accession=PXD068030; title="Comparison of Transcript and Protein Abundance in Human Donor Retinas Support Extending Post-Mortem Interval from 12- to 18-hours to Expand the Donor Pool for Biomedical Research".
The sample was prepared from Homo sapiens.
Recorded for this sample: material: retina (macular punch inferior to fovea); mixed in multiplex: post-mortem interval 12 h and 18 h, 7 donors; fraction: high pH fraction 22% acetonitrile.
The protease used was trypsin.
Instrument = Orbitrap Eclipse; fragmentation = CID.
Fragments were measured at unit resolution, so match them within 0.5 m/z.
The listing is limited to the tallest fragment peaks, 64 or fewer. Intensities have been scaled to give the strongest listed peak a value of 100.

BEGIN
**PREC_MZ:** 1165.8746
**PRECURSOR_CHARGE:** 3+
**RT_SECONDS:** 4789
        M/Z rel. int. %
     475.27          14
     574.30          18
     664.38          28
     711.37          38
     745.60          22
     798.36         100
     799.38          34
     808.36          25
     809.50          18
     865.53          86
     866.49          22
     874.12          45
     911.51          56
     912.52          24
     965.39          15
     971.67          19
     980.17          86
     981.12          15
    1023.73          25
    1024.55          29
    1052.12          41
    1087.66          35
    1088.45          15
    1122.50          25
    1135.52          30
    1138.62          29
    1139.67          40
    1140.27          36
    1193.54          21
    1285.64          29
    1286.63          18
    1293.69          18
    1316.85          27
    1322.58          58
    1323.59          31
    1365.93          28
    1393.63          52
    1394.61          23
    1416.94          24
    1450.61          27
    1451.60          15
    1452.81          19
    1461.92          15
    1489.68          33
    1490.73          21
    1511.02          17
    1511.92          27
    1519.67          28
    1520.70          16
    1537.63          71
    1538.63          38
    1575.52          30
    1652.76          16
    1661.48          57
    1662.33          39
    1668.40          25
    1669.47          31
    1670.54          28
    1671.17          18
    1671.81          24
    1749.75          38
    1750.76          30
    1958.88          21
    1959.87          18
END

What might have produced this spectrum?
[+304.2071]-TEEGSGPC[+57.0215]AEAGSPDQEGFFNLLSHVQGDR
Confidence: 0.99
Could also be: none

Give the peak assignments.
y7+: 798.36
y17++: 980.17
b13+: 1537.63
b10+: 1322.58
b29++: 1661.48
y8+: 911.51
b11+: 1393.63
y15++: 874.12
y19++: 1052.12
b15+: 1749.75
b13+ M+1: 1538.63
y6+: 711.37
y20++: 1087.66
y7+ M+1: 799.38
y13+: 1489.68
b10+ M+1: 1323.59
b27++: 1575.52
b15+ M+1: 1750.76
y10+: 1138.62
y9+: 1024.55
y11+: 1285.64
b3+: 664.38
b13-H2O+: 1519.67
b12+: 1450.61
y18++ or b18-H2O++: 1023.73
b8+: 1122.50
b5+: 808.36
y8+ M+1: 912.52
y27++: 1416.94
b11+ M+1: 1394.61
y13++: 745.60
y13+ M+1: 1490.73
b9+: 1193.54
y17+: 1958.88
b25-H2O++: 1452.81
y5+: 574.30
y17+ M+1: 1959.87
y11+ M+1: 1286.63
b26++: 1511.02
b13-H2O+ M+1: 1520.70
b25++: 1461.92
b12+ M+1: 1451.60
y4+: 475.27